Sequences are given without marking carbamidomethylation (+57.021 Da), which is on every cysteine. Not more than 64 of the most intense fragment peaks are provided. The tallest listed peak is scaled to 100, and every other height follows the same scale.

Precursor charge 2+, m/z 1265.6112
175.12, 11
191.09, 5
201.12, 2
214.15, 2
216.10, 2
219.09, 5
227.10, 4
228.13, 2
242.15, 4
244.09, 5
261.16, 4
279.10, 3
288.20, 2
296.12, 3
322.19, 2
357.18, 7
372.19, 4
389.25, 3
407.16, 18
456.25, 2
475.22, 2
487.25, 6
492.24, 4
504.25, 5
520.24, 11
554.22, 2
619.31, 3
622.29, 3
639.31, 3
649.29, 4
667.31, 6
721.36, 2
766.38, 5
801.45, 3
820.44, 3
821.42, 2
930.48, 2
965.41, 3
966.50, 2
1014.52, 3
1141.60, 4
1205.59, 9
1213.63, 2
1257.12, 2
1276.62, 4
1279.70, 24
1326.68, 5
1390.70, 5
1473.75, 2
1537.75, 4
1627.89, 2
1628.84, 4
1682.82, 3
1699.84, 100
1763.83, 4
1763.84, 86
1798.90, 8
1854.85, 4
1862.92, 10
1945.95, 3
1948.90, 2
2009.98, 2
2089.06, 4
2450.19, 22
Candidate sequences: {"YDQLFVPEFNAGAM[Oxidation]ENAGAVTIR with an M+1 precursor": "secure"}
Modifications: oxidation on M14
Molecular formula: C112H169N29O36S
Calculated mass: 2528.2006 Da
Matched intensity: 68%
Backbone bonds with an ion: 12 of 22
Protein match: Aminopeptidase N (pepN5, A0ABY3Z653)
Residues: 256-278
Organism: Streptomyces rimosus
Neutral mass: 2529.208 Da (M+1 peak)
Order not shown by the fragments: Y1-D2, P7-E8, G12-V20
Annotation: y1 = 175.12 | GAV internal = 228.13 | b2 = 279.10 | y2 = 288.20 | DQL internal = 357.18 | y3 = 389.25 | b3 = 407.16 | a4 = 492.24 | DQLF internal = 504.25 | b4 = 520.24 | a5 = 639.31 | b5-H2O = 649.29 | b5 = 667.31 | b6 = 766.38 | y12-CH4SO = 1141.60 | y12 = 1205.59 | y13 = 1276.62 | y14-CH4SO = 1326.68 | y14 = 1390.70 | y15-CH4SO = 1473.75 | y15 = 1537.75 | y17-CH4SO = 1699.84 | y17 = 1763.84 | y18-CH4SO = 1798.90 | y18 = 1862.92 | y19 = 2009.98

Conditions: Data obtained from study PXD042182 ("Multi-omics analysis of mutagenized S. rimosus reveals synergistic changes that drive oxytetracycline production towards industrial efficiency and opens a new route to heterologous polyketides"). Sample origin: Streptomyces rimosus subsp. rimosus. The protease here was trypsin. The measurements were made on Q Exactive HF. Multiply charged fragments may be listed at their singly charged m/z, since the data were charge-deconvoluted.